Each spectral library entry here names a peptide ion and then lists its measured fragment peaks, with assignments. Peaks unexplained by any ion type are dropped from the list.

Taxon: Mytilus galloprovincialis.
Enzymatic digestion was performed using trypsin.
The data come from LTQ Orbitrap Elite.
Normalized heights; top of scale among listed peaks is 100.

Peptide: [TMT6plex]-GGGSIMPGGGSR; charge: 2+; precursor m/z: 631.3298
104.053=8 immonium M
112.087=8 immonium R-NH3
158.092=9 y(1)-NH3
175.119=30 y(1)
212.103=14 int(PGG)
230.170=82 whole tag
245.124=8 y(2)-NH3
269.124=19 int(PGGG)
287.191=10 b(1)
356.157=14 int(PGGGS)
460.272=15 a(4)
488.267=70 b(4)
513.242=65 y(6)-NH3
530.267=51 y(6)
573.357=42 a(5)
601.350=100 b(5)
644.282=10 y(7)-NH3
661.307=19 y(7)
704.396=18 a(6)
732.389=85 b(6)
774.390=10 y(8)
943.488=14 b(9)
975.468=14 y(11)
Match confidence: 99%

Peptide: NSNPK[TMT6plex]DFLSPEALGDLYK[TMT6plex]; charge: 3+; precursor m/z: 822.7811
120.080=30 immonium F
136.076=16 immonium Y
202.083=15 b(2)
230.170=98 whole tag
286.140=14 int(LGD)
298.139=31 int(PEA)
314.135=10 int(SPE)
376.277=29 y(1)
539.340=59 y(2)
570.346=21 int(PK[TMT6plex]D)
652.424=52 y(3)
684.388=12 int(NPK[TMT6plex]D)
717.417=8 int(PK[TMT6plex]DF)
824.471=100 y(5)
830.500=11 int(PK[TMT6plex]DFL)
885.460=27 b(6)
917.526=12 int(PK[TMT6plex]DFLS)
937.551=31 y(6)
1008.591=39 y(7)
1032.527=15 b(7)
1117.619=17 a(8)
1145.614=31 b(8)
1214.629=11 b(9)-H2O
1234.681=45 y(9)
Match confidence: 99%

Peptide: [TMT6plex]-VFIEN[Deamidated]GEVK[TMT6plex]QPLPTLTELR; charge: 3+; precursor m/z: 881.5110
120.081=6 immonium F
158.092=5 y(1)-NH3
175.119=24 y(1)
230.170=100 whole tag
288.203=21 y(2)
301.243=35 a(1)
329.239=38 b(1)
448.313=6 a(2)
476.307=39 b(2)
561.399=5 a(3)
589.392=21 b(3)
643.399=6 int(GEVK[TMT6plex])
718.435=23 b(4)
812.453=5 y(7)-NH3
829.478=51 y(7)
833.460=45 b(5)
890.482=4 b(6)
942.560=6 y(8)
991.529=13 a(7)
1019.522=17 b(7)
1039.616=84 y(9)
1118.593=7 b(8)
1150.648=17 y(10)-NH3
1167.679=19 y(10)
1524.924=5 y(11)
Match confidence: 99%